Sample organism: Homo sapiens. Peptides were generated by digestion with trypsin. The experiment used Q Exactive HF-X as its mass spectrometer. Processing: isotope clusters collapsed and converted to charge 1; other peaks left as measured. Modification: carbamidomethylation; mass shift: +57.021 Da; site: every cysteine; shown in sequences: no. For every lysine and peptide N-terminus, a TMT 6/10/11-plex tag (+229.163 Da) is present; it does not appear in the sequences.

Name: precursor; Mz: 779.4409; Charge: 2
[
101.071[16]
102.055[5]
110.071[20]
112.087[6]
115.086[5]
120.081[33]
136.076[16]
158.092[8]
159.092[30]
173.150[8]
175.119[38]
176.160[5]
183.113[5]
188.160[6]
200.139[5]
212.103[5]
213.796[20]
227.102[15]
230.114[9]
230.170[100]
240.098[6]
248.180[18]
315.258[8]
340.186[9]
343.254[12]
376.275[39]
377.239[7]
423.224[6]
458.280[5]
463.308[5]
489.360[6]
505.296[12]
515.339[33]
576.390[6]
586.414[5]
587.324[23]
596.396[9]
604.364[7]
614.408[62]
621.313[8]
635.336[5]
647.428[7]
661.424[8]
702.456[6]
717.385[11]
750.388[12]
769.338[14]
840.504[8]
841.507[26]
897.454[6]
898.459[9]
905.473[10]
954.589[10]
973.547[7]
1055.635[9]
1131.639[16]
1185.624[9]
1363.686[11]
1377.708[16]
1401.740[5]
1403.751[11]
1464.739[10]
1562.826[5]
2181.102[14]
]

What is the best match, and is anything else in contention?
LEDYFWVK
Match confidence: 95%
Other candidates: none

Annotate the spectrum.
ion	m/z
y1	376.275
y3	661.424
b1	343.254
b3	587.324
b4	750.388
b5	897.454
a1	315.258
imm E	102.055
imm F	120.081
imm Y	136.076
imm W	159.092
cleaved tag	230.170